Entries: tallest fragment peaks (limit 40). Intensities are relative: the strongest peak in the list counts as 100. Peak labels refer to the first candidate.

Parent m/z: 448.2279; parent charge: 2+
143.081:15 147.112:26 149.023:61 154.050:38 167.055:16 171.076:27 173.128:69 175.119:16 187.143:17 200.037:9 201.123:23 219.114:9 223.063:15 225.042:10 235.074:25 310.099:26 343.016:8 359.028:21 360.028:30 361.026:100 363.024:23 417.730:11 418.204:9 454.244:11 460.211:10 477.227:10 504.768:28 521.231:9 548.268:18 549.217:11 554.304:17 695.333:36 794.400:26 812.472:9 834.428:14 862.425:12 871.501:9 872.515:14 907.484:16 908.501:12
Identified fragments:
m/z 147.112: y_1
m/z 477.227: y_4
m/z 695.333: y_6
m/z 201.123: b_2
m/z 548.268: b_5
m/z 173.128: a_2
Putative IDs:
1) SLFAENSK (prob. 99%)
Chemical formula: C39H62N10O14
Monoisotopic mass: 894.4447 Da
Precursor error: -3.8 ppm
Intensity explained: 21%
Backbone bonds with an ion: 4 of 7
Protein: RNA helicase (Dhx57, A0A0G2JZH9)
Taxon: Rattus norvegicus
Observed mass: 894.441 Da
Order not fixed by the main ion series: S1-L2, F3-A4, N6-S7

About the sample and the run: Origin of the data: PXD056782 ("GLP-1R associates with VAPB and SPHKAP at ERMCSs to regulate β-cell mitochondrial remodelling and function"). The sample was obtained from Rattus norvegicus. Conditions of this sample: material: beta cell line (insulinoma cells); extract: anti-FLAG co-immunoprecipitate, on-bead tryptic digest. Proteolytic enzyme: trypsin. Note that the data were acquired on Q Exactive with HCD fragmentation.